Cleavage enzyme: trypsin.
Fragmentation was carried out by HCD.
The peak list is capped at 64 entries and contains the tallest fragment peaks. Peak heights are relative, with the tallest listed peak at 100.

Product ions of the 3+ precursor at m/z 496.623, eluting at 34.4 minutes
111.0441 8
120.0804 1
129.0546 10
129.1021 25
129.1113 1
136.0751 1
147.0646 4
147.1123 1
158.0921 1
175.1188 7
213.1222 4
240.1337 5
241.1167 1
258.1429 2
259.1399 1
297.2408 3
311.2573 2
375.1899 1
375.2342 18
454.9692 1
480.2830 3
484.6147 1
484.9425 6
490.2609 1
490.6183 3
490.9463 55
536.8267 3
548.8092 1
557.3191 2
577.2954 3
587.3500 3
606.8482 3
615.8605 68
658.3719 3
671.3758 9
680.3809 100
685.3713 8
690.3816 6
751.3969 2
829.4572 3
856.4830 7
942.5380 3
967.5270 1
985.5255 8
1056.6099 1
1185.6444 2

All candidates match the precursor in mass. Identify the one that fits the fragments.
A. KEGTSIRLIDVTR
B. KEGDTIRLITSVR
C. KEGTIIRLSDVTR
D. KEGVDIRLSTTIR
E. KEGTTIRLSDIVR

Final answer: C, KEGTIIRLSDVTR. The matched b and y ions number 10 for A, 5 for B, 13 for C, 5 for D and 6 for E.

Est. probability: 0.99
Peaks accounted for:
y12++: 680.3809
y11++: 615.8605
p-NH3+++: 490.9463
y3: 375.2342
y12-H2O++: 671.3758
y1: 175.1188
y6: 690.3816
b2-H2O: 240.1337
b11++: 606.8482
y5: 577.2954
y8++: 480.2830
y10++: 587.3500
p-H2O+++: 490.6183
y8-NH3: 942.5380
y9++: 536.8267
y7-NH3: 829.4572
b2: 258.1429
b10++: 557.3191
y2-NH3: 259.1399
y1-NH3: 158.0921
b2-NH3: 241.1167
y4: 490.2609